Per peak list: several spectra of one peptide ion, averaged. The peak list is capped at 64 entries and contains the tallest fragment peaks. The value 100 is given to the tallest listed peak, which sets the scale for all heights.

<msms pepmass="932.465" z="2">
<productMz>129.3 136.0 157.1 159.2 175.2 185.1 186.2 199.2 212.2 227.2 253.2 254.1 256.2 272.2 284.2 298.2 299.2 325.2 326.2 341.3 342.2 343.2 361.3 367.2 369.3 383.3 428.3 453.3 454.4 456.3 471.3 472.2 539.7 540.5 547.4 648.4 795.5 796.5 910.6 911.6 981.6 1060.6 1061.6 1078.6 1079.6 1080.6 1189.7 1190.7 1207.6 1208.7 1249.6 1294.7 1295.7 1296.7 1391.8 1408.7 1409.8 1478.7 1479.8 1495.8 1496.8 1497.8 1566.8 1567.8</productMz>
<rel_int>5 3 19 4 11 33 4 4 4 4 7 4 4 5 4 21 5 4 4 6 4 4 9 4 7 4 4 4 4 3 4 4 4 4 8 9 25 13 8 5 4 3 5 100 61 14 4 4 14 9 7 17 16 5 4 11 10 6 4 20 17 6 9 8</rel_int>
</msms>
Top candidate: ALLASNSEPADFTWSVR (confidence 0.99)
Modifications: none | Monoisotopic mass: 1862.9163 Da | Intensity explained: 80% | Bond coverage: 14 of 16 | Order not fixed by the main ion series: A1-L2, S15-V16
Fragment ions:
157.1: a_2 or y_1-H2O
159.2: immonium W
175.2: y_1
185.1: b_2
256.2: y_2-H2O
298.2: b_3
341.3: a_4
343.2: y_3-H2O
361.3: y_3
369.3: b_4
428.3: a_5
456.3: b_5
547.4: y_4
648.4: y_5
795.5: y_6
796.5: y_6 M+1
910.6: y_7
911.6: y_7 M+1
981.6: y_8
1060.6: y_9-H2O
1061.6: y_9-NH3
1078.6: y_9
1079.6: y_9 M+1
1189.7: y_10-H2O
1190.7: y_10-NH3
1207.6: y_10
1208.7: y_10 M+1
1294.7: y_11
1295.7: y_11 M+1
1408.7: y_12
1409.8: y_12 M+1
1478.7: y_13-NH3
1479.8: y_13-NH3 M+1
1495.8: y_13
1496.8: y_13 M+1
1566.8: y_14
1567.8: y_14 M+1

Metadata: The sample was sourced from Zea mays. Fragmentation was done with HCD. Expect fragment mass errors of up to 0.5 m/z.